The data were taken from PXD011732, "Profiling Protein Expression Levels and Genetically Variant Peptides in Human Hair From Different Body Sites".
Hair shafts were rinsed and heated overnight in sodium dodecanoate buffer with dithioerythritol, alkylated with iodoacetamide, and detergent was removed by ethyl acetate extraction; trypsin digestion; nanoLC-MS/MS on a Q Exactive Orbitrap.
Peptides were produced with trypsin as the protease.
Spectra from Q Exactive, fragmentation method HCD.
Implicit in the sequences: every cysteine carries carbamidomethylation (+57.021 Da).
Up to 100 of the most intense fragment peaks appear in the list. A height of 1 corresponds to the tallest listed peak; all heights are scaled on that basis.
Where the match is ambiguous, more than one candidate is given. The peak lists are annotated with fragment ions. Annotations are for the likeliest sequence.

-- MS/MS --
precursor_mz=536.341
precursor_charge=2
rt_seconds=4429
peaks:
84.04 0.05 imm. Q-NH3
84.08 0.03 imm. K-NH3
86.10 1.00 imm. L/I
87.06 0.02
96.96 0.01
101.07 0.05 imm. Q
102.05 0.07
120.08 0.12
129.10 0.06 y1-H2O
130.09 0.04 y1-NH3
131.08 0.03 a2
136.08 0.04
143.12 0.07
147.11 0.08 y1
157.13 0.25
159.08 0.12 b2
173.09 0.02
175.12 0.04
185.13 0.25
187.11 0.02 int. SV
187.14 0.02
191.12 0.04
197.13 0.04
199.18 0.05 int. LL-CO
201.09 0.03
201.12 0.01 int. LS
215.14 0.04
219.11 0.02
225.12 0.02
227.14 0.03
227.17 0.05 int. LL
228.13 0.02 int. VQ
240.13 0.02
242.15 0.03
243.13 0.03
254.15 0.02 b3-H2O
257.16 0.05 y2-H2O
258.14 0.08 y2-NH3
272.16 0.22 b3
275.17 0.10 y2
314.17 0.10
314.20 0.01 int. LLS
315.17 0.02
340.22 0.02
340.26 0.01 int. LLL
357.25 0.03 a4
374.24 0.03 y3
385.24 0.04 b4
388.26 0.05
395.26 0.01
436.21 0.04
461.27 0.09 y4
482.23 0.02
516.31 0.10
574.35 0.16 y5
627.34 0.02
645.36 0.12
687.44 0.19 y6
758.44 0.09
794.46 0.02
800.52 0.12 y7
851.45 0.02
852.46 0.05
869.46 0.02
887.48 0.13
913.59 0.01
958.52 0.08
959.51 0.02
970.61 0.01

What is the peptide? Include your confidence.
TGLLLLSVQK [near certain]

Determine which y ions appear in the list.
y1, y2, y3, y4, y5, y6 and y7.

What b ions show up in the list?
b2, b3 and b4.

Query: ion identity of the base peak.
The peak at m/z 86.10 comes from imm. L/I, that is, the immonium ion of leucine or isoleucine.

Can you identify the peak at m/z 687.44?
The m/z 687.44 peak is y6, meaning the last 6 residues (LLSVQK), charge 1+.